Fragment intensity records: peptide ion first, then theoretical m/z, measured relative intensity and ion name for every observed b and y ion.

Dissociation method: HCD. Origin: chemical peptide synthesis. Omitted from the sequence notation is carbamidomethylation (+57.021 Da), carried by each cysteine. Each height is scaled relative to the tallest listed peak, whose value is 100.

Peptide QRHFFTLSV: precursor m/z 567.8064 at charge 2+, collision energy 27
[118.086, 8.0] y1+
[205.118, 77.0] y2+
[285.167, 9.0] b2+
[318.202, 12.0] y3+
[358.685, 19.0] b5++
[409.209, 100.0] b6++
[419.250, 8.0] y4+
[422.226, 12.0] b3+
[465.751, 68.0] b7++
[509.267, 82.0] b8++
[566.318, 5.0] y5+
[569.294, 23.0] b4+
[716.363, 38.0] b5+
[817.410, 39.0] b6+
[850.446, 6.0] y7+
[930.494, 43.0] b7+
[1017.526, 7.0] b8+

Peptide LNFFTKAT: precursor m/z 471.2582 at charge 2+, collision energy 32
[120.066, 22.0] y1+
[191.103, 6.0] y2+
[228.134, 100.0] b2+
[284.160, 1.0] y5++
[319.198, 41.0] y3+
[357.695, 2.0] y6++
[375.203, 11.0] b3+
[376.211, 2.0] b6++
[420.245, 59.0] y4+
[567.314, 44.0] y5+
[623.319, 1.0] b5+
[714.382, 34.0] y6+
[822.451, 3.0] b7+
[828.425, 17.0] y7+

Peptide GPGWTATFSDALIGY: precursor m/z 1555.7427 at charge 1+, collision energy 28
[398.182, 7.0] b4+
[499.230, 10.0] b5+
[570.267, 17.0] b6+
[671.315, 20.0] b7+
[738.367, 2.0] y7+
[818.383, 27.0] b8+
[885.435, 7.0] y8+
[905.415, 13.0] b9+
[986.483, 7.0] y9+
[1020.442, 45.0] b10+
[1057.520, 6.0] y10+
[1091.479, 36.0] b11+
[1158.568, 6.0] y11+
[1204.563, 81.0] b12+
[1317.647, 100.0] b13+
[1374.669, 15.0] b14+
[1401.668, 2.0] y13+

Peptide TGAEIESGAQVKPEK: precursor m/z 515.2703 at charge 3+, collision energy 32
[147.113, 17.0] y1+
[159.076, 100.0] b2+
[230.114, 47.0] b3+
[276.155, 5.0] y2+
[300.689, 1.0] y5++
[359.156, 34.0] b4+
[364.719, 3.0] y6++
[373.208, 76.0] y3+
[400.237, 5.0] y7++
[428.748, 15.0] y8++
[472.264, 56.0] y9++
[501.303, 33.0] y4+
[536.785, 61.0] y10++
[593.327, 62.0] y11++
[600.372, 21.0] y5+
[601.283, 2.0] b6+
[657.849, 28.0] y12++
[693.367, 23.0] y13++
[721.878, 24.0] y14++
[728.430, 16.0] y6+
[745.336, 2.0] b8+
[799.467, 9.0] y7+
[856.489, 23.0] y8+
[943.521, 47.0] y9+
[1072.563, 28.0] y10+
[1185.647, 4.0] y11+